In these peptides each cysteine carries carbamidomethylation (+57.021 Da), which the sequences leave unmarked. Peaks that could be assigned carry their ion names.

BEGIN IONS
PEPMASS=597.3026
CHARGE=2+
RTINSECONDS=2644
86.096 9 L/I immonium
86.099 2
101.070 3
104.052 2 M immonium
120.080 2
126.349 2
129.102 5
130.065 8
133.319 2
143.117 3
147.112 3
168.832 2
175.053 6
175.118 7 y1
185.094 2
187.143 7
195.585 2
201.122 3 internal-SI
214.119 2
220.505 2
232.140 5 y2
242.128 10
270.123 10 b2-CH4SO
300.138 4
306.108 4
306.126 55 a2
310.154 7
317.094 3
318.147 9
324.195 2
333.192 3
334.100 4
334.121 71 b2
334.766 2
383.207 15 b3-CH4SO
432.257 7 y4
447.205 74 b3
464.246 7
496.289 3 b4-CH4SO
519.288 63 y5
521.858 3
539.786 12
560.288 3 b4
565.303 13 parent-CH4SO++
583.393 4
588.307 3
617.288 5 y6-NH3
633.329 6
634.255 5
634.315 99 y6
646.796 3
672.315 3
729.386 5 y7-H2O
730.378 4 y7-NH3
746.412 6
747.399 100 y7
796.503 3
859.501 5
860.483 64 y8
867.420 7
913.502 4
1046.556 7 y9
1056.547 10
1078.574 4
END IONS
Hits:
- M(+15.99)WLIN(+0.98)SSIGR | very likely, 95%
Error: -0.3 ppm | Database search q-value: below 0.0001 | Residues whose order the peaks leave open: S7-I8

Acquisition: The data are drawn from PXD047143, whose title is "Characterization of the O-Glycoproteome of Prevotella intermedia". Sampled organism(s): Prevotella intermedia ATCC 25611 = DSM 20706. Conditions of this sample: strain: ATCC 25611. Enzymatic digestion was performed using trypsin. Data acquired on Orbitrap Fusion Lumos.